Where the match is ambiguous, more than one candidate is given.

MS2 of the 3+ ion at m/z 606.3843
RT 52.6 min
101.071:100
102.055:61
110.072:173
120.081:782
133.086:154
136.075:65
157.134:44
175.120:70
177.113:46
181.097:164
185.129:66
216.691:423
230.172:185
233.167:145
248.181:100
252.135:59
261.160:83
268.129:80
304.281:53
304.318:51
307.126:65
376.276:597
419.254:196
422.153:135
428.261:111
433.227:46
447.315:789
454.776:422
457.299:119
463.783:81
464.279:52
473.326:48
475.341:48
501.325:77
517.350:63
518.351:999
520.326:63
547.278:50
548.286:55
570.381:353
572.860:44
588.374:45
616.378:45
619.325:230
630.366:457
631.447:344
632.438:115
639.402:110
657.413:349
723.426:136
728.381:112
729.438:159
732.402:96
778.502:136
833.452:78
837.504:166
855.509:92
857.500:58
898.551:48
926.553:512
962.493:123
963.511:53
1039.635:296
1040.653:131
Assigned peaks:
120.08,immonium F
157.13,internal AL-CO
185.13,internal AL
230.17,whole tag
233.17,internal LF-CO
261.16,internal LF
376.28,y1
447.32,y2
457.30,b2
501.33,y3-NH3
518.35,y3
570.38,b3
639.40,b4-H2O
657.41,b4
778.50,y5
837.50,b6-H2O
855.51,b6
898.55,a7
926.55,b7
1039.64,b8
Interpretation: (tmt)-NIISPTALFLAAK(tmt)
P(correct): 99%
PTMs: a TMT 6/10/11-plex tag on the N-terminus and a TMT 6/10/11-plex tag on K13
Calculated monoisotopic mass: 1816.1228 Da
Explained intensity: 53%
Bonds covered: 9 of 12
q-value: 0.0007
From protein: Cyclin T2 (Ccnt2, D3ZGL6)
Order taken from the database: N1-I2, P5-T6, F9-L10
Looks chimeric with: (tmt)-TVAEVQETLAEMIR/3 at m/z 607.00, with y1 175.12, y4 548.29, y5 619.33, b4 630.37, b5 729.44, y6 732.40, y7 833.45, y8 962.49

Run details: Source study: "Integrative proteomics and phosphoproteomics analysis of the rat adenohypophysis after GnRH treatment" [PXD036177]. This sample is of Rattus norvegicus origin. Conditions of this sample: material: adenohypophysis; multiplexed conditions: negative control and GnRH (gonadorelin) treated. For digestion, trypsin was used. Fragmentation by HCD; spectra measured on Q Exactive HF.